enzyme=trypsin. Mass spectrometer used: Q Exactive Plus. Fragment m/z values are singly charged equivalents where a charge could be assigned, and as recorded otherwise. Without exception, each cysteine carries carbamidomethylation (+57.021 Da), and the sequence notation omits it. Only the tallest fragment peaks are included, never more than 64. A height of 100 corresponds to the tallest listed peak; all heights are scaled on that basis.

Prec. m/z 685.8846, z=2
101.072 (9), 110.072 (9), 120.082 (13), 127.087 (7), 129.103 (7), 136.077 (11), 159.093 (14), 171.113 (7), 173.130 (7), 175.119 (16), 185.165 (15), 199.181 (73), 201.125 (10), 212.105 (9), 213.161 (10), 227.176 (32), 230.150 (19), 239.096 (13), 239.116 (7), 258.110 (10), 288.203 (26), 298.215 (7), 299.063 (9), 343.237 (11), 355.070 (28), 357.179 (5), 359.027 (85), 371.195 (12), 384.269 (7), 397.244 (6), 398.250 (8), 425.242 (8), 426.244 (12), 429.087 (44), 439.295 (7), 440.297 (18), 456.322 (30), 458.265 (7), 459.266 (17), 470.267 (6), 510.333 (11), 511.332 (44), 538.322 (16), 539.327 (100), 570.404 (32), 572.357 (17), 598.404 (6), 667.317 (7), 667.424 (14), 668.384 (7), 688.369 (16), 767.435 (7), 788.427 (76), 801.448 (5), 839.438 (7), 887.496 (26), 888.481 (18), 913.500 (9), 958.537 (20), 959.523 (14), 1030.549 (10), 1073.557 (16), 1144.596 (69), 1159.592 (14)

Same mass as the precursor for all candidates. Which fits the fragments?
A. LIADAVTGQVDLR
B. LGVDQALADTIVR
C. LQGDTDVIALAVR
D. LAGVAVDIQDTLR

Answer: A
b and y ions with a match: 9 for A, 2 for B, 1 for C and 5 for D.

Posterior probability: 99%
Marked peaks: 788.427 [y7] | 199.181 [a2] | 1144.596 [y11] | 227.176 [b2] | 288.203 [y2] | 887.496 [y8] | 958.537 [y9] | 1073.557 [y10] | 175.119 [y1] | 371.195 [int IADA] | 258.110 [int ADA] | 101.072 [imm(Q)] | 298.215 [b3] | 357.179 [int ADAV]